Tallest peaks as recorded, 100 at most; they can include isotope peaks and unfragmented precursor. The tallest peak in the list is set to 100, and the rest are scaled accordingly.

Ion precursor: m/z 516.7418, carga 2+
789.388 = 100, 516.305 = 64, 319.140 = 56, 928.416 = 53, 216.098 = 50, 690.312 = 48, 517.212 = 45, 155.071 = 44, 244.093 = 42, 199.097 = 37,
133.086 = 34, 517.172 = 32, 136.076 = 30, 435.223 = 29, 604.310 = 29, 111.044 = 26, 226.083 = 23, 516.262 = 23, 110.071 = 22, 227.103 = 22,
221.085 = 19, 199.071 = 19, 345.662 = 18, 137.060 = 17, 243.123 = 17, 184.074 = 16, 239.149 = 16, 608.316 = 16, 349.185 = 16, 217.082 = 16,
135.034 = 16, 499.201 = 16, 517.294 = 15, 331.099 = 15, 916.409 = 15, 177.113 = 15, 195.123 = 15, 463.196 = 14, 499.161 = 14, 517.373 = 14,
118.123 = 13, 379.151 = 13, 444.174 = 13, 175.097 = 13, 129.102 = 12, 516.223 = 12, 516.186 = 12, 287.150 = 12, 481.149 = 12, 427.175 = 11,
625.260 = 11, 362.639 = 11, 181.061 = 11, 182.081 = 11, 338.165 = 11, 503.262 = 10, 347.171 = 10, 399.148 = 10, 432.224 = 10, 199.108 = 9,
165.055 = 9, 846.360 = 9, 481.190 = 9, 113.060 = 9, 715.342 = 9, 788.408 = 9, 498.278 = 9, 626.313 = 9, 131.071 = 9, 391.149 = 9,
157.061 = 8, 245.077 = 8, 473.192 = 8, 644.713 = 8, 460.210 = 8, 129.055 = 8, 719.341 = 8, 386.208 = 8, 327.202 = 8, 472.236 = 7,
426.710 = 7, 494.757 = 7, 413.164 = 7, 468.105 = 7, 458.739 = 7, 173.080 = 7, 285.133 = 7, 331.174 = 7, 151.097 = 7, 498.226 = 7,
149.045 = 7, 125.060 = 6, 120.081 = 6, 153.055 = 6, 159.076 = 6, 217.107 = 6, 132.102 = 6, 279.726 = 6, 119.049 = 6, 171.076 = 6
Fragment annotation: 182.081 [y1 +Y] | 319.140 [y2 +H] | 432.224 [y3 +L] | 503.262 [y4 +A] | 604.310 [y5 +T] | 789.388 [y7 +GQ] | 244.093 [b2 +NE] | 715.342 [y6-NH3] | 226.083 [b2-H2O] | 216.098 [a2] | 110.071 [imm. H] | 136.076 [imm. Y]
Candidate: NEGQTALHY
How sure: 99%
Modifications: none | Molecular formula: C44H65N13O16 | Monoisotopic mass: 1031.4672 Da | Backbone bonds with an ion: 6 of 8 | Protein: Acyl-CoA-binding domain-containing protein 6 (ACBD6, Q9BR61) | Taxon: Homo sapiens | Observed mass: 1031.469 Da

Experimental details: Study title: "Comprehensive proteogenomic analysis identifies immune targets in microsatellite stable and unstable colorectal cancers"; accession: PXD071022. Sample source (organism): Homo sapiens. Sample conditions: material: primary tumor tissue (rectum); clinical group: rectum adenocarcinoma; extract: HLA class I peptides (W6/32 immunoprecipitation). No protease step here; the peptides were measured undigested. The measurements were made on Orbitrap Ascend.